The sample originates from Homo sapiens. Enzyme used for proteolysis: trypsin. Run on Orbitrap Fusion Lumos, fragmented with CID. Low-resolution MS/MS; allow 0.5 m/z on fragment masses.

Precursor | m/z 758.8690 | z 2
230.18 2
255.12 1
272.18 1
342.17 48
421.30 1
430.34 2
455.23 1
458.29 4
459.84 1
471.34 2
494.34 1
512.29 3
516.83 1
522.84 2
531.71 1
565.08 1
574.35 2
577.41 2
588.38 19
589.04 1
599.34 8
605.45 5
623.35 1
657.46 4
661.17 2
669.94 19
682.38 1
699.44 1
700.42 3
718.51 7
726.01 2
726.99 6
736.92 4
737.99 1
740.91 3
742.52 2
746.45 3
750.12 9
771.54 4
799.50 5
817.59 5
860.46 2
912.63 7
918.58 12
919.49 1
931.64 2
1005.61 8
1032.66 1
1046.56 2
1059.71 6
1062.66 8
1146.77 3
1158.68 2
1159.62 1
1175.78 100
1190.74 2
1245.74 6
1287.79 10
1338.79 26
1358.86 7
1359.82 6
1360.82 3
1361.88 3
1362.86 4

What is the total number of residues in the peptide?
It has 11 residues.

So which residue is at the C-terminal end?
That is cysteine (C).

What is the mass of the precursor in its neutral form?
1515.723 Da [(m/z − 1.00728) × 2].

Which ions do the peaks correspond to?
342.17: y(2) | 455.23: y(3) | 471.34: b(2) | 512.29: y(4) | 599.34: y(5) | 657.46: b(4) | 746.45: y(6) | 750.12: precursor-H2O²⁺ | 771.54: b(5) | 860.46: y(7) | 918.58: b(6) | 919.49: b(6) 13C | 1005.61: b(7) | 1062.66: b(8) | 1175.78: b(9) | 1338.79: b(10)

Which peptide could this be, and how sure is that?
(tmt)-QLGENFSGIYC(cam)
Probability correct: 99%